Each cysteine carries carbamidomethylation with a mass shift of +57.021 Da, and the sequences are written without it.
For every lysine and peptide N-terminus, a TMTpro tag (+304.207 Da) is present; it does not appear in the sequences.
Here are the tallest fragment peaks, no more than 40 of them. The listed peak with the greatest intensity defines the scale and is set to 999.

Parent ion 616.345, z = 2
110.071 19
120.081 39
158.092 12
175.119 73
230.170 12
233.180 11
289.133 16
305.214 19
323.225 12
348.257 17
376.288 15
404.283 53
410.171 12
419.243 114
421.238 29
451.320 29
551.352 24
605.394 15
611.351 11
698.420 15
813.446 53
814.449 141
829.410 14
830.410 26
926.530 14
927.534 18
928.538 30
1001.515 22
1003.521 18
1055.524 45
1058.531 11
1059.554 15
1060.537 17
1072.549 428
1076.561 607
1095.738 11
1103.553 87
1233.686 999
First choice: VFFDLMR
Confidence: high
Elemental formula: C52[13C]7H91N11[15N]2O13S; Calculated monoisotopic mass: 1230.6756 Da; Matched intensity: 14%; Bonds covered: 6 of 6; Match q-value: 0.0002; Order taken from the database: none
Explained peaks: 120.081 -> immonium F, 158.092 -> y(1)-NH3, 175.119 -> y(1), 289.133 -> y(2)-NH3, 305.214 -> whole tag, 376.288 -> a(1), 404.283 -> b(1), 419.243 -> y(3), 551.352 -> b(2), 698.420 -> b(3), 813.446 -> b(4), 926.530 -> b(5)

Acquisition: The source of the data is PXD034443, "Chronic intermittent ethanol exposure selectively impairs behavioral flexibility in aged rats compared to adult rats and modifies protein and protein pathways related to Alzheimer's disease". Derived from Rattus norvegicus. Sample details: material: hippocampus; time: aged (70 weeks old at start); tmt mix: ethanol gavage and water gavage rats; fraction: 20. Proteins were digested with trypsin. Recorded on Q Exactive HF.